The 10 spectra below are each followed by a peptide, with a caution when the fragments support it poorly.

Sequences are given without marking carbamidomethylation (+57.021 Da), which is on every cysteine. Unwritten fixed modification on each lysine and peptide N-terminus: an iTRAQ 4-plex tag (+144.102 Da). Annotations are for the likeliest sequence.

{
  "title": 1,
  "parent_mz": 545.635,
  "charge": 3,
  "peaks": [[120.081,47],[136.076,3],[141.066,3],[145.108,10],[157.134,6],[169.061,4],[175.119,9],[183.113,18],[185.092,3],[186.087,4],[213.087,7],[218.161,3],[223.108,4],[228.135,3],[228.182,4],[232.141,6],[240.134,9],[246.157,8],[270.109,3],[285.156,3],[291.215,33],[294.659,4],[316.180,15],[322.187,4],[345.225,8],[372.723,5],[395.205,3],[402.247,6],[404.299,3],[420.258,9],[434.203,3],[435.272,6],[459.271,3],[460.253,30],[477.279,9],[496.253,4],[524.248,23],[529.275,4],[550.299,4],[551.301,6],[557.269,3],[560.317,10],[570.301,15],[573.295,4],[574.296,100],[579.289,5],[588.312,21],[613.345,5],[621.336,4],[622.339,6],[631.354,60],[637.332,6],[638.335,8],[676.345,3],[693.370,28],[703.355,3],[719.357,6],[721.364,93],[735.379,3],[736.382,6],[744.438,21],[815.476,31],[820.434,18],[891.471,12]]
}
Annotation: 120.081 = imm. F; 141.066 = internal T[-18.0106]G; 145.108 = tag ion; 218.161 = a1; 246.157 = b1; 270.109 = internal T[-18.0106]GE; 291.215 = y1; 316.180 = y5^2; 345.225 = b2; 372.723 = y6^2; 402.247 = y2-H2O; 420.258 = y2; 459.271 = y3-H2O; 460.253 = b3; 477.279 = y3; 557.269 = b4-NH3; 560.317 = y4; 574.296 = b4; 613.345 = y5-H2O; 631.354 = y5; 637.332 = y11-NH3^2; 693.370 = a5; 703.355 = b5-H2O; 721.364 = b5; 744.438 = y6; 815.476 = y7; 820.434 = b6; 891.471 = b7
Call: TVDNFVALAT[-18.0106]GEK
Match probability: 0.90
Calculated mass: 1633.8919 Da | Neutral mass: 1633.883 Da

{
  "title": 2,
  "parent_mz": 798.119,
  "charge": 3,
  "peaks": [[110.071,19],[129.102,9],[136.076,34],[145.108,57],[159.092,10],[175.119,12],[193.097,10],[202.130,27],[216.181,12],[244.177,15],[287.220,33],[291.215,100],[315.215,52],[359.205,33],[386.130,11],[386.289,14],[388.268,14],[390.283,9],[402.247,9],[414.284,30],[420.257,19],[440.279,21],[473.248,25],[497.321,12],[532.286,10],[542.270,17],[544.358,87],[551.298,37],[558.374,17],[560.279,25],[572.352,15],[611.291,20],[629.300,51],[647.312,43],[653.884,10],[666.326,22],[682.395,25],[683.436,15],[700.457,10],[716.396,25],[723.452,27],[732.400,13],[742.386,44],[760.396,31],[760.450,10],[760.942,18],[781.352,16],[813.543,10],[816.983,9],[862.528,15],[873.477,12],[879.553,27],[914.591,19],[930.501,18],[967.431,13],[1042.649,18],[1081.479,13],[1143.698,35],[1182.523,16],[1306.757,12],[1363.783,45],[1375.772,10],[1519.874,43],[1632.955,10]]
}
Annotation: 136.076 = imm. Y; 145.108 = tag ion; 216.181 = a1; 244.177 = b1; 291.215 = y1; 359.205 = b2; 390.283 = y2; 473.248 = b3; 532.286 = a4; 542.270 = b4-H2O; 544.358 = y4; 560.279 = b4; 572.352 = y9^2; 629.300 = b5-H2O; 647.312 = b5; 653.884 = y10^2; 682.395 = y11^2; 683.436 = y5-NH3; 700.457 = y5; 732.400 = a6; 742.386 = b6-H2O; 760.396 = b6; 813.543 = y6; 816.983 = y14^2; 873.477 = b7; 914.591 = y7; 930.501 = b8; 1042.649 = y8; 1143.698 = y9; 1306.757 = y10; 1363.783 = y11; 1519.874 = y13; 1632.955 = y14
Call: VN[+0.9840]NSSLIGVGYTQTLRPGVK
Match probability: 0.95
Calculated mass: 2391.3365 Da | Neutral mass: 2391.335 Da

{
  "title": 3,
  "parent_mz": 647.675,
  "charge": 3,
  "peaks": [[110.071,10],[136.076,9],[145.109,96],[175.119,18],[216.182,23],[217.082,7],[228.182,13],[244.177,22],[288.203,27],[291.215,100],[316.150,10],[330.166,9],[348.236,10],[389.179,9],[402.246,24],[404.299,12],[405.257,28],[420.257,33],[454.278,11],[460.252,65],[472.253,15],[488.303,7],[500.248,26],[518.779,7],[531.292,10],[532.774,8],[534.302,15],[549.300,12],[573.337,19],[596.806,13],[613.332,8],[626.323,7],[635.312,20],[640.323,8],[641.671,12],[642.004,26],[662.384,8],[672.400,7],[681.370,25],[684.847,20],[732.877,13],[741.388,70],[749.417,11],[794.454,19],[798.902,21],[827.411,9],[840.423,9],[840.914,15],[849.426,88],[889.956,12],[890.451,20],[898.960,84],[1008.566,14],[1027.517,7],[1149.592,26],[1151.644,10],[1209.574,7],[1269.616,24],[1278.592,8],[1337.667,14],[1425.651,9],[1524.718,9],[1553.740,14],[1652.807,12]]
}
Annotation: nothing assigned
Call: no reliable match
Neutral mass: 1940.003 Da

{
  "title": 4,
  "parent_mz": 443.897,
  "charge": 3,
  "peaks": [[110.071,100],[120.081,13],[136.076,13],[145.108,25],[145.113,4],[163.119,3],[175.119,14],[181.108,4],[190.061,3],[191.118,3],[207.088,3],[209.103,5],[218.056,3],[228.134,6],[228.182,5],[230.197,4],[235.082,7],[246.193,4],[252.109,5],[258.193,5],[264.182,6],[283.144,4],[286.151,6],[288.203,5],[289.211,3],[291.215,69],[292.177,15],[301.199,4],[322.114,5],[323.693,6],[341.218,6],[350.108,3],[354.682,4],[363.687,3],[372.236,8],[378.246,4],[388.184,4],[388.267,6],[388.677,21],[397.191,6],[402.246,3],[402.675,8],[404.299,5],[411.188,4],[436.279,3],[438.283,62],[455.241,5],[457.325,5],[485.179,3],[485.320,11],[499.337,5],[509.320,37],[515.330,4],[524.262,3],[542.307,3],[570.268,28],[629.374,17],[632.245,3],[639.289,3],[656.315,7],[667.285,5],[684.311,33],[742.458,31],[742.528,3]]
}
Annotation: 110.071 = imm. H; 120.081 = imm. F; 136.076 = imm. Y; 145.108 = tag ion; 181.108 = internal HA-CO; 209.103 = internal HA; 252.109 = internal NH; 264.182 = a1; 291.215 = y1; 292.177 = b1; 323.693 = y4^2; 402.675 = b5-NH3^2; 411.188 = b5^2; 438.283 = y2; 455.241 = b2; 509.320 = y3; 570.268 = b3; 656.315 = a4; 667.285 = b4-NH3; 684.311 = b4
Call: FYN[+0.9840]NHAFK
Match probability: 0.95
Calculated mass: 1328.6757 Da | Neutral mass: 1328.669 Da

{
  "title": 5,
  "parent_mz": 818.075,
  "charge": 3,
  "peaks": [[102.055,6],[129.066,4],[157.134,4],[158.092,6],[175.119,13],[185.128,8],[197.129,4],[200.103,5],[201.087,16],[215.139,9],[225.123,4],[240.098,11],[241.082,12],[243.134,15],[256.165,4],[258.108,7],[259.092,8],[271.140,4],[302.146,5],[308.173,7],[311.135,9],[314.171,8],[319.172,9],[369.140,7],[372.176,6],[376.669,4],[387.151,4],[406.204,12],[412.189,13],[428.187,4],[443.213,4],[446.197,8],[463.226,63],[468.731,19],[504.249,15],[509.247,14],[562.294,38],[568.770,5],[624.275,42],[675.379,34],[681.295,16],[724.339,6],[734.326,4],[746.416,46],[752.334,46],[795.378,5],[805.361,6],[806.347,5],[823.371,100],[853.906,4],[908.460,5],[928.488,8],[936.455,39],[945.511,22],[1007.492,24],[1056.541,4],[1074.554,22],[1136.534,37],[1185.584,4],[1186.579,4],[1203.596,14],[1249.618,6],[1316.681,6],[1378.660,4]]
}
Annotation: 102.055 = imm. E; 129.066 = internal GA; 157.134 = internal AL-CO; 158.092 = y1-NH3; 175.119 = y1; 185.128 = internal AL; 200.103 = internal QA; 201.087 = internal AE; 215.139 = internal EL-CO; 225.123 = internal EL-H2O; 240.098 = internal EQ-H2O; 241.082 = internal EE-H2O; 243.134 = internal EL; 256.165 = internal AAL; 258.108 = internal EQ; 259.092 = internal EE; 271.140 = internal QAA; 302.146 = y3-NH3; 308.173 = b1; 314.171 = internal LAE; 319.172 = y3; 369.140 = internal EEQ-H2O; 372.176 = internal ELE; 387.151 = internal EEQ; 406.204 = y4; 443.213 = internal AELE; 446.197 = y5-NH3; 463.226 = y5; 509.247 = b3; 562.294 = y6; 624.275 = b4; 675.379 = y7; 681.295 = b5; 724.339 = a6; 734.326 = b6-H2O; 746.416 = y8; 752.334 = b6; 795.378 = a7; 805.361 = b7-H2O; 806.347 = b7-NH3; 823.371 = b7; 908.460 = a8; 928.488 = y10-NH3; 936.455 = b8; 945.511 = y10; 1007.492 = b9; 1056.541 = y11-H2O; 1074.554 = y11; 1136.534 = b10; 1185.584 = y12-H2O; 1186.579 = y12-NH3; 1203.596 = y12; 1249.618 = b11; 1316.681 = y13; 1378.660 = b12
Call: YSNN[+0.9840]GAALAELEEQAALVGSGSR
Match probability: 0.99
Calculated mass: 2451.1999 Da | Neutral mass: 2451.203 Da

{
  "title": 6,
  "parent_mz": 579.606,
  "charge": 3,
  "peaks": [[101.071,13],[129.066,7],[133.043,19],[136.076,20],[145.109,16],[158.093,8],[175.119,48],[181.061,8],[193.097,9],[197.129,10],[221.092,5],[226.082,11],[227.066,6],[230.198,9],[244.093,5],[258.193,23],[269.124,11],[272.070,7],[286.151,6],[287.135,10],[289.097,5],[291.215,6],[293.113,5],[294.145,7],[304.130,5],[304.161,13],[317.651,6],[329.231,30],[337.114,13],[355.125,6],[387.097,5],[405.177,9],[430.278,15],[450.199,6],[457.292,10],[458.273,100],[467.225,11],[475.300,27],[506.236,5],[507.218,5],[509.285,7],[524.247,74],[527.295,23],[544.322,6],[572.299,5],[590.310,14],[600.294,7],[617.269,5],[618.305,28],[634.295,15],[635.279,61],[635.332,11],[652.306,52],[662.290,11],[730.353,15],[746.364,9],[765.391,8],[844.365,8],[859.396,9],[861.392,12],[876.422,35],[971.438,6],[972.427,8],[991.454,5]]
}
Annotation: 101.071 = imm. Q; 133.043 = imm. C(cam); 136.076 = imm. Y; 145.109 = tag ion; 158.093 = y1-NH3; 175.119 = y1; 193.097 = internal GY-CO; 221.092 = internal GY; 227.066 = internal DQ[-17.0265]; 230.198 = a1; 244.093 = internal QD; 258.193 = b1; 286.151 = y2-H2O; 287.135 = y2-NH3; 289.097 = internal CQ; 293.113 = internal YE; 304.161 = y2; 317.651 = y5-H2O^2; 329.231 = b2; 355.125 = internal QDQ[-17.0265]; 430.278 = a3; 450.199 = y3-NH3; 458.273 = b3; 467.225 = y3; 506.236 = y4-H2O; 507.218 = y4-NH3; 524.247 = y4; 590.310 = a4; 600.294 = b4-H2O; 618.305 = b4; 634.295 = y5-H2O; 635.279 = y5-NH3; 652.306 = y5; 746.364 = b5; 765.391 = y6; 844.365 = b6-NH3; 859.396 = y7-NH3; 861.392 = b6; 876.422 = y7; 972.427 = b7; 991.454 = y8
Call: LAECQDQ[-17.0265]LQGYER
Match probability: 0.75
Neutral mass: 1735.796 Da

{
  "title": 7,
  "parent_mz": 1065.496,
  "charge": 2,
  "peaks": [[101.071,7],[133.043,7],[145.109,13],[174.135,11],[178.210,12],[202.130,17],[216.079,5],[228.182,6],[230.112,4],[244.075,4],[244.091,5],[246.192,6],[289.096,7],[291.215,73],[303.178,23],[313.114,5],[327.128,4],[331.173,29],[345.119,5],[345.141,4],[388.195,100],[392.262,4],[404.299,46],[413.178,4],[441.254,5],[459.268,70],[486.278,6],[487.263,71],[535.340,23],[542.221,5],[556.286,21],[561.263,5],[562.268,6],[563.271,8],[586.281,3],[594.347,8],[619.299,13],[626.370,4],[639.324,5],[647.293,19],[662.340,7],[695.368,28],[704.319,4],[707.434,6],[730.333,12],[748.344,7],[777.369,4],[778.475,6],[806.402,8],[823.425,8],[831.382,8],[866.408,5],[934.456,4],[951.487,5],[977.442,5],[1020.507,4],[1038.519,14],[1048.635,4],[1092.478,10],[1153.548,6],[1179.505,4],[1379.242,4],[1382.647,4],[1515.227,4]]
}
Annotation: 101.071 = imm. Q; 133.043 = imm. C(cam); 145.109 = tag ion; 174.135 = a1; 202.130 = b1; 230.112 = internal TQ; 244.091 = internal QN[+0.9840]; 289.096 = internal QC; 291.215 = y1; 303.178 = a2; 327.128 = internal TQN[+0.9840]-H2O; 331.173 = b2; 345.141 = internal TQN[+0.9840]; 388.195 = b3; 404.299 = y2; 459.268 = a4; 487.263 = b4; 535.340 = y3; 619.299 = a5; 647.293 = b5; 695.368 = y4; 730.333 = b6-H2O; 748.344 = b6; 806.402 = y5-NH3; 823.425 = y5; 831.382 = b7-H2O; 934.456 = y6-NH3; 951.487 = y6; 977.442 = b8; 1020.507 = y7-H2O; 1038.519 = y7; 1092.478 = b9; 1153.548 = y8; 1179.505 = b10; 1382.647 = y10
Call: GEGVCTTQN[+0.9840]SQQCMLK
Match probability: 0.99
Calculated mass: 2128.9795 Da | Neutral mass: 2128.977 Da

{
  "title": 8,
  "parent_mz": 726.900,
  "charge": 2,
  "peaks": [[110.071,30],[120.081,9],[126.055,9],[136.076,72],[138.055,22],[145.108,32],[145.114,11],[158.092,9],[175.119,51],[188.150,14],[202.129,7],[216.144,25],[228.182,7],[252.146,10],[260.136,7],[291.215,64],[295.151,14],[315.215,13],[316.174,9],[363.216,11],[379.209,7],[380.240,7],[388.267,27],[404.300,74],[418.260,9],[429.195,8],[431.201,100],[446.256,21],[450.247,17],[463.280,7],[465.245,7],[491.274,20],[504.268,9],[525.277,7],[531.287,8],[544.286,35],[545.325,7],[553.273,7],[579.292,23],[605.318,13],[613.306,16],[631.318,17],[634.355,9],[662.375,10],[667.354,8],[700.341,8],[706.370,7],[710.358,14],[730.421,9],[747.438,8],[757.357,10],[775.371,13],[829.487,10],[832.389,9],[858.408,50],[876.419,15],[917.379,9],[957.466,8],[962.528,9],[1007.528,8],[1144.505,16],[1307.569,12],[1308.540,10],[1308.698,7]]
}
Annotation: 120.081 = imm. F; 145.108 = tag ion; 188.150 = a1; 216.144 = b1; 291.215 = y1; 363.216 = b2; 404.300 = y2; 463.280 = a3; 491.274 = b3; 605.318 = b4; 634.355 = y4; 706.370 = b5; 747.438 = y5; 962.528 = y7
Call: AFQNTLS[+27.9949]DLK
Match probability: 0.90
Calculated mass: 1451.7864 Da | Neutral mass: 1451.785 Da

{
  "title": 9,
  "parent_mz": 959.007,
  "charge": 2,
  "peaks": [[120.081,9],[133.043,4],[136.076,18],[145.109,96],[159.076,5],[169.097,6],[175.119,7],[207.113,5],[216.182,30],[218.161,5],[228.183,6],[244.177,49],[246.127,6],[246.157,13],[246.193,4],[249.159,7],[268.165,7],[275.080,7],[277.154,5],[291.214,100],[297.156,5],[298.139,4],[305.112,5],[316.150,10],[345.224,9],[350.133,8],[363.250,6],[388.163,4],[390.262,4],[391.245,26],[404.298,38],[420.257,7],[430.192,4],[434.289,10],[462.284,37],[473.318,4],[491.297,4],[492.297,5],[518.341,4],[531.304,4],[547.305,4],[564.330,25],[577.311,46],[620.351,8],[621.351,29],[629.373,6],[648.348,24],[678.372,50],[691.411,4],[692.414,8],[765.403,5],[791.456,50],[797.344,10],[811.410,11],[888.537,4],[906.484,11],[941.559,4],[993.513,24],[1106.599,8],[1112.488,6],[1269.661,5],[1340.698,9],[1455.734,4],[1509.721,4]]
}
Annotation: 120.081 = imm. F; 133.043 = imm. C(cam); 136.076 = imm. Y; 145.109 = tag ion; 216.182 = a1; 244.177 = b1; 249.159 = internal YL-CO; 275.080 = internal GGC; 277.154 = internal YL; 291.214 = y1; 298.139 = internal LSD-H2O; 316.150 = internal LSD; 350.133 = internal N[+0.9840]AY; 363.250 = a2; 388.163 = internal LGGC; 391.245 = b2; 404.298 = y2; 434.289 = a3; 462.284 = b3; 547.305 = y3-NH3; 564.330 = y3; 577.311 = b4; 620.351 = a5; 621.351 = y4; 648.348 = b5; 678.372 = y5; 791.456 = y6; 811.410 = b6; 906.484 = y7; 993.513 = y8; 1106.599 = y9; 1269.661 = y10; 1340.698 = y11; 1455.734 = y12
Call: VFAN[+0.9840]AYLSDLGGCIK
Match probability: 0.99
Calculated mass: 1915.9957 Da | Neutral mass: 1915.999 Da

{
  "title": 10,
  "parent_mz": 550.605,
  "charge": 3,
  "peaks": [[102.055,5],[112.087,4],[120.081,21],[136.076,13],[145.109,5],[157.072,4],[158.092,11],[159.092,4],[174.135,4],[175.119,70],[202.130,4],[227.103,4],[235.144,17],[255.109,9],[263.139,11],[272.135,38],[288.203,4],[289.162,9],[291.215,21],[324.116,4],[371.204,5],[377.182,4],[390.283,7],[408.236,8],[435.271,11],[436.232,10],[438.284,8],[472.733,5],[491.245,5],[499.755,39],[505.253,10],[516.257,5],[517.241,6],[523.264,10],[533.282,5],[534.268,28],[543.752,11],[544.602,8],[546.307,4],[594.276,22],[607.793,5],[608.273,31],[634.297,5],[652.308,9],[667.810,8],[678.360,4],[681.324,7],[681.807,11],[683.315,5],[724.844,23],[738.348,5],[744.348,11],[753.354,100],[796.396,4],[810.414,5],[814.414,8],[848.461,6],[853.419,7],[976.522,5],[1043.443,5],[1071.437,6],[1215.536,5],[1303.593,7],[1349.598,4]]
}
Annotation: 102.055 = imm. E; 112.087 = imm. R-NH3; 120.081 = imm. F; 145.109 = tag ion; 158.092 = y1-NH3; 174.135 = a1; 175.119 = y1; 202.130 = b1; 288.203 = y2; 289.162 = b2; 408.236 = a3; 435.271 = y3; 436.232 = b3; 505.253 = b4-H2O; 523.264 = b4; 544.602 = prec-H2O^3; 546.307 = y4-H2O; 607.793 = y10^2; 678.360 = y5; 681.324 = y11^2; 724.844 = y12^2; 848.461 = y7; 976.522 = y8; 1215.536 = b10
Call: GSFSEQGINEFLR plus a sodium ion in place of a proton (+21.982 Da), site not determined
Match probability: 0.90
Neutral mass: 1648.793 Da

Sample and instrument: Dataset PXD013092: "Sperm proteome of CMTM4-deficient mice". The biological material was derived from Mus musculus. Recorded for this sample: material: sperm; itraq mix: Cmtm4 knockout and wild type. Proteins were cut into peptides with trypsin. Which instrument? Q Exactive.